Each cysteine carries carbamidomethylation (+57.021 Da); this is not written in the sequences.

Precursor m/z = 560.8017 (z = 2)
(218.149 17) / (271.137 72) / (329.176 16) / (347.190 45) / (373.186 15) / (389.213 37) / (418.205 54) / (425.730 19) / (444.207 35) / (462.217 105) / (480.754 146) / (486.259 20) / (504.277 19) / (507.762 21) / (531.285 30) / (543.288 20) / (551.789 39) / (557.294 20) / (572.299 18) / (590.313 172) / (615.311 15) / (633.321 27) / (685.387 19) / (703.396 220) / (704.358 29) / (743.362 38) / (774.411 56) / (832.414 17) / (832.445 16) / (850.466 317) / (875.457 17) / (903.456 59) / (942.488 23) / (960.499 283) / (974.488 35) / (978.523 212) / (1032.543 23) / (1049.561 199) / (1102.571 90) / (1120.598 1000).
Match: AAQFLKDEAK (prob. 99%)
Mods: none | Monoisotopic mass: 1119.5924 Da | Cleavages seen: 9 of 9 | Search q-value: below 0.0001 | Protein's organism: Caulobacter vibrioides | Termini: one end was not made by the enzyme
Fragment matches: 218.149 y2, 271.137 b3, 329.176 y3-H2O, 347.190 y3, 418.205 b4, 425.730 y7²⁺, 444.207 y4-H2O, 462.217 y4, 480.754 y8-H2O²⁺, 504.277 internal FLKD, 531.285 b5, 551.789 parent-H2O²⁺, 572.299 y5-H2O, 590.313 y5, 685.387 y6-H2O, 703.396 y6, 774.411 b7, 832.445 y7-H2O, 850.466 y7, 875.457 a8, 903.456 b8, 960.499 y8-H2O, 974.488 b9, 978.523 y8, 1032.543 y9-NH3, 1049.561 y9, 1120.598 parent

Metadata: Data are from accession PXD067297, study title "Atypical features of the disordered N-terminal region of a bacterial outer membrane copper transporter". The sample originates from Caulobacter vibrioides NA1000. Caulobacter vibrioides strains with mutated or truncated PcoB (outer membrane copper transporter) and PcoA were compared by proteomics of periplasmic/outer membrane fractions. The study asks how the PcoB N-terminal domain affects PcoA and PcoB abundance and stability. The sample: strain: NA1000; medium: PYE. Cleavage enzyme: trypsin. These spectra were measured on timsTOF Pro.